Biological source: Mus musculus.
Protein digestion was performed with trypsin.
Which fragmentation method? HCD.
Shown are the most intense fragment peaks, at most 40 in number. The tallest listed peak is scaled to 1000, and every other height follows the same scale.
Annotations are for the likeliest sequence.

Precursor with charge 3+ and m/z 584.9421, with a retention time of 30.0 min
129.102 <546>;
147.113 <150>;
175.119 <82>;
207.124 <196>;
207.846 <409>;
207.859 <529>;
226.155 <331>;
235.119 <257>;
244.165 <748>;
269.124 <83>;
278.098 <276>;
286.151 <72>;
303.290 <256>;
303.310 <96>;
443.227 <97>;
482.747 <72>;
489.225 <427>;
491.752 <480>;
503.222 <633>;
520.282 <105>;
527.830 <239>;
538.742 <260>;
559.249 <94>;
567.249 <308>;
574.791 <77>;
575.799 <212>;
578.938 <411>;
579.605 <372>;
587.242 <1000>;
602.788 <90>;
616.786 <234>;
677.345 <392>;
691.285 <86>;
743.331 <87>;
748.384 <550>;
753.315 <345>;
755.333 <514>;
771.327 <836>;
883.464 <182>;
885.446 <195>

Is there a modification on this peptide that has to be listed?
Yes. To report: methylthio (MMTS) blocking on C13.

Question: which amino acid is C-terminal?
Lysine, K.

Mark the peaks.
147.113	y1+
244.165	y2+
677.345	y6+
748.384	y7+
885.446	y8+
443.227	y8++
491.752	y9++
587.242	b5+
771.327	b7+
503.222	b9++
538.742	b10++
567.249	b11++
616.786	b12++
691.285	b13++
755.333	b14++
129.102	y1-H2O+
226.155	y2-H2O+
574.791	y11-H2O++
753.315	b7-H2O+
559.249	a5+
743.331	a7+
578.938	precursor-H2O+++
207.124	int PH-CO
235.119	int PH
278.098	int C[+45.9877]K

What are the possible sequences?
RDEGEPSPHAGVC[+45.9877]KPK (99%)

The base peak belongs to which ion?
Assignment for m/z 587.242: b5+, i.e. the first 5 residues (RDEGE), charge 1+.

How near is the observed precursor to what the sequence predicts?
Using the theoretical m/z of 584.9434, one obtains an error of -2.2 ppm.

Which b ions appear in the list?
b5, b7, b9, b10, b11, b12, b13 and b14.

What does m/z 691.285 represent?
The peak at m/z 691.285 is assigned to b13++, which represents the first 13 residues (RDEGEPSPHAGVC), charge 2+.